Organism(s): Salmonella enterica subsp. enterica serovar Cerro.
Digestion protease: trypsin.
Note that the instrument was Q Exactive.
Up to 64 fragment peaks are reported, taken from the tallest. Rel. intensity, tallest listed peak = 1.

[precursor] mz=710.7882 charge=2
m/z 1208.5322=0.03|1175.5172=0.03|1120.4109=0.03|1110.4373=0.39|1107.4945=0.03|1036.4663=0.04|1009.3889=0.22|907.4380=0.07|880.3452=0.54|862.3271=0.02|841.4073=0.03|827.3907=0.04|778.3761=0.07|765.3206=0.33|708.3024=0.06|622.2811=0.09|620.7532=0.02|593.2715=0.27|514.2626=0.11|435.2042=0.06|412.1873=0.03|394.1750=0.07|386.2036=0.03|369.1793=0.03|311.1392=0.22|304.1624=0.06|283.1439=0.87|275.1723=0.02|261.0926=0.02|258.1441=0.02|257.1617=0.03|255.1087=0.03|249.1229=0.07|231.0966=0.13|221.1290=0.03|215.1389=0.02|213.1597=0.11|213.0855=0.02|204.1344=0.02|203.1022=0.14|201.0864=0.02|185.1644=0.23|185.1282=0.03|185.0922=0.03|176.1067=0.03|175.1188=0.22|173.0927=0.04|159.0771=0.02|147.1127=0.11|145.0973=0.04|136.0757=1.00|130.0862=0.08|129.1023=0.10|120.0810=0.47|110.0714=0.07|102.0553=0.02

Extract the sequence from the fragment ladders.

Precursor m/z 710.7882 at 2+ works out to 1419.562 Da neutral mass.

y ions, from the C-terminus, starting at water plus a proton (19.018):
y1 175.1188: +156.1010 = R
y2 304.1624: +129.0436 = E
y3 435.2042: +131.0418 = M
y5 593.2715: +158.0673 = tentatively A + S, or G + T, order unknown
y6 708.3024: +115.0309 = D
y7 765.3206: +57.0182 = G
y8 880.3452: +115.0246 = maybe D
y9 1009.3889: +129.0437 = E
y10 1110.4373: +101.0484 = T
What remains between the final y ion and the whole peptide (MH+)? 310.13 = tentatively F + Y, order unknown

Here is the b series, read from the N-terminus and starting from a proton (1.007):
b2 311.1392: +310.1319 = tentatively F + Y, order unknown
b3 412.1873: +101.0481 = T

These singly charged ions give only part of the sequence: <gap 310.1319>TE<gap 115.0246>GD<gap 158.0673>MER.

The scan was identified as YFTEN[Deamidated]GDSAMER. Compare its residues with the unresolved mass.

310.1319 Da is YF, whose residues add up to 310.132.
115.0246 Da is N[Deamidated], whose residues add up to 115.027.
158.0673 Da is SA, whose residues add up to 158.069.
The peptide's calculated mass is 1419.561 Da.

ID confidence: 99%
Peaks accounted for:
ion	m/z
Y immonium	136.0757
a2	283.1439
y8	880.3452
F immonium	120.0810
y10	1110.4373
y7	765.3206
y5	593.2715
y9	1009.3889
b2	311.1392
y1	175.1188
int TE-28	203.1022
int TE	231.0966
int FT	249.1229
b3-18	394.1750
y3	435.2042
y6	708.3024
y2	304.1624
b3	412.1873
int FT-28	221.1290
E immonium	102.0553
int TE-18	213.0855
int SA	159.0771
int ME	261.0926